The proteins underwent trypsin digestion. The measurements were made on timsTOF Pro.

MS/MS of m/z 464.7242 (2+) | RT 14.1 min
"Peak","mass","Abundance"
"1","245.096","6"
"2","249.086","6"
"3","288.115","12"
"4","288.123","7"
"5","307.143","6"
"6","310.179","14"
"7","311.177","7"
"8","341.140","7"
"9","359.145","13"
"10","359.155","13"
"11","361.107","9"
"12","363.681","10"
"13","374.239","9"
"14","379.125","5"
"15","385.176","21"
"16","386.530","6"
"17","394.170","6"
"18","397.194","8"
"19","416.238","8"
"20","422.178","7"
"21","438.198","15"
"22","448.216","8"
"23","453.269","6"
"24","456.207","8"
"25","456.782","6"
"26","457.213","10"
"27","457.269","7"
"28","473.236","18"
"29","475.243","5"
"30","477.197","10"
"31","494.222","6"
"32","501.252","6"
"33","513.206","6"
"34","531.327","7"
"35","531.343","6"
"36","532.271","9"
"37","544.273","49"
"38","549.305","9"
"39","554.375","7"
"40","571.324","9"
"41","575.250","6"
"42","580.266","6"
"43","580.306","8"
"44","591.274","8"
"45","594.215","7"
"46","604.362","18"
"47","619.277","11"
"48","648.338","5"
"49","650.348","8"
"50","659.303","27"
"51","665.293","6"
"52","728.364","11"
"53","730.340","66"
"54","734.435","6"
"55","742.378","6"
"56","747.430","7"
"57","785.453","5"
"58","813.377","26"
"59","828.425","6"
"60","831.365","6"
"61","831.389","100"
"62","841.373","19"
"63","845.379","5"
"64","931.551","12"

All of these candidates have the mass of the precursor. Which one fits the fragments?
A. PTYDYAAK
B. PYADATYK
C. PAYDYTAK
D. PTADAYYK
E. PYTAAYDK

Answer: D (PTADAYYK). For the b and y ions, the match counts are 3 for A, 3 for B, 1 for C, 9 for D and 1 for E.

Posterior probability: 0.99
Marked peaks: y2+ = 310.179; internal TADA = 359.155; b4+ = 385.176; b5-H2O+ = 438.198; b5+ = 456.207; y3+ = 473.236; y4+ = 544.273; a6+ = 591.274; b6+ = 619.277; y5+ = 659.303; y6+ = 730.340; y7-H2O+ = 813.377; y7+ = 831.389